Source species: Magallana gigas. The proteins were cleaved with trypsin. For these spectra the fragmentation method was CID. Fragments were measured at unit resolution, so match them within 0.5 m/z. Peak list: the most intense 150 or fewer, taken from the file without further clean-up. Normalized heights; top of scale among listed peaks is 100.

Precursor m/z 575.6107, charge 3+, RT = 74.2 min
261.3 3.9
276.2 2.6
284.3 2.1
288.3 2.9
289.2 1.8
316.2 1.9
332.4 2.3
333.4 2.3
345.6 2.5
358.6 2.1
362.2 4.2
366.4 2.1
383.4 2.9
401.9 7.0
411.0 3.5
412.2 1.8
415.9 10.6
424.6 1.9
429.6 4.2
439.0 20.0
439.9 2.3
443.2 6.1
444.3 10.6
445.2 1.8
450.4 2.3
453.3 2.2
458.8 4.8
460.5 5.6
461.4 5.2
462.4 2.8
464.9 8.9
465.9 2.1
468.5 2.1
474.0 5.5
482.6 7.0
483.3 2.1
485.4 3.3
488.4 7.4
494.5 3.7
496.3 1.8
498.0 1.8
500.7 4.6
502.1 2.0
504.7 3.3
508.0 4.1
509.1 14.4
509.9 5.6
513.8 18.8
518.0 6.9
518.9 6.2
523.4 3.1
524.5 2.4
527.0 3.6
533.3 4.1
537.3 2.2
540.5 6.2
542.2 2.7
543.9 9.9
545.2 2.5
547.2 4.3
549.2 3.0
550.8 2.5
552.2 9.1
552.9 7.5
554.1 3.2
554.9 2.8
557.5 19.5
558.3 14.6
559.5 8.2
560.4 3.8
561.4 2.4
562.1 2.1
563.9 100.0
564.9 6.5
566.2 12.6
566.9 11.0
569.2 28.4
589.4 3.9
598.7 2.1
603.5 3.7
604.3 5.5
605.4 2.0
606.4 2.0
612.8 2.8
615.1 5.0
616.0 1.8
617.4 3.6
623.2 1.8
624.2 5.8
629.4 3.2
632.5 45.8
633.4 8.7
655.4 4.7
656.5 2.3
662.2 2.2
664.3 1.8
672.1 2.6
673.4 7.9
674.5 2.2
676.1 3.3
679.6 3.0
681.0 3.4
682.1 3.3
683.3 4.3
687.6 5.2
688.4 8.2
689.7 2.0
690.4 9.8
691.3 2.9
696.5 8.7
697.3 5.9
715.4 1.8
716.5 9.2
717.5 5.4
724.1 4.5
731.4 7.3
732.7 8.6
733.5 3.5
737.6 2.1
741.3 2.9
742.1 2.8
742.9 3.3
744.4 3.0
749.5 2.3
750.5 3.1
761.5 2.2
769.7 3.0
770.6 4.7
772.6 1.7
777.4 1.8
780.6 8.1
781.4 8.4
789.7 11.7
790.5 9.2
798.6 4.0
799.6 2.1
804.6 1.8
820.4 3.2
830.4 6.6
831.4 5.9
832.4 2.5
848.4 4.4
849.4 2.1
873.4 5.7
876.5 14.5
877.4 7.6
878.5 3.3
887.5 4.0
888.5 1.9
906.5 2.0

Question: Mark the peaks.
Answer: 789.7 -> b(15)^2+, 444.3 -> y(9)-18^2+, 415.9 -> y(8)-18^2+, 690.4 -> y(6), 732.7 -> b(14)^2+, 688.4 -> b(13)-18^2+, 848.4 -> y(8), 820.4 -> b(7), 691.3 -> y(6) isotope, 761.5 -> y(7), 849.4 -> y(8) isotope

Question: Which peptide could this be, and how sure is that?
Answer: HSFLSTFGSATEQANK [fairly confident, 95%]

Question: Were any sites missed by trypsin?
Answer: No.

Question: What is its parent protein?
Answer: ATPase family AAA domain-containing protein 5 (CGI_10025926, K1QY49), residues 32 to 47; number of other genes with the same peptide: 6.

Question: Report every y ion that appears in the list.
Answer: y6, y7 and y8.